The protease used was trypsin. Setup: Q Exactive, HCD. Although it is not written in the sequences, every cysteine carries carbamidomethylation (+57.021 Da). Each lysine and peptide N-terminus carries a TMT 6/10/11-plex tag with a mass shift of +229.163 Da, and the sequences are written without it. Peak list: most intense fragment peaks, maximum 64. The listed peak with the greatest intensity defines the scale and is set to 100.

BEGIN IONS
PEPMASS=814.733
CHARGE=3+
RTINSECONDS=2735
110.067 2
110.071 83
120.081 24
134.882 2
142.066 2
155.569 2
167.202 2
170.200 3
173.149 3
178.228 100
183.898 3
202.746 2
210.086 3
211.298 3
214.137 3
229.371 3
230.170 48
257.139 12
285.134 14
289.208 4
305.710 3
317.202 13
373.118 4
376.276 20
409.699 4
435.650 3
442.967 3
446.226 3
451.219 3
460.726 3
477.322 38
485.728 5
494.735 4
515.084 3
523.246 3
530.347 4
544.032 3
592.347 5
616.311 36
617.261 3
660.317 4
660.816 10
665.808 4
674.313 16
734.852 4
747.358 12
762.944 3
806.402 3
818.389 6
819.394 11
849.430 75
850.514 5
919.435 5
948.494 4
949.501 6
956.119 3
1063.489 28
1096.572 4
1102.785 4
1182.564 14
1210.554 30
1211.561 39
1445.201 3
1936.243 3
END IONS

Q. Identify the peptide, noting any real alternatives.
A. SPSDMATSGFHFVPCDTK
Match confidence: secure
Alternative assignments: -

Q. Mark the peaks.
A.
- 376.28: y1
- 477.32: y2
- 592.35: y3
- 849.43: y5
- 948.49: y6
- 317.20: b1
- 616.31: b4
- 747.36: b5
- 818.39: b6
- 919.44: b7
- 1063.49: b9
- 1210.55: b10
- 674.31: b11^2+
- 289.21: a1
- 1182.56: a10
- 257.14: FH-CO internal
- 285.13: FH internal
- 373.12: PCD internal
- 110.07: Imm-H
- 120.08: Imm-F
- 230.17: tag ion
- 1211.56: b10 isotope

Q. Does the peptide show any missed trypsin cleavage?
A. Zero.

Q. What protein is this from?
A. Tetratricopeptide repeat protein 39B (Ttc39b, D3ZC96), residues 27 to 44.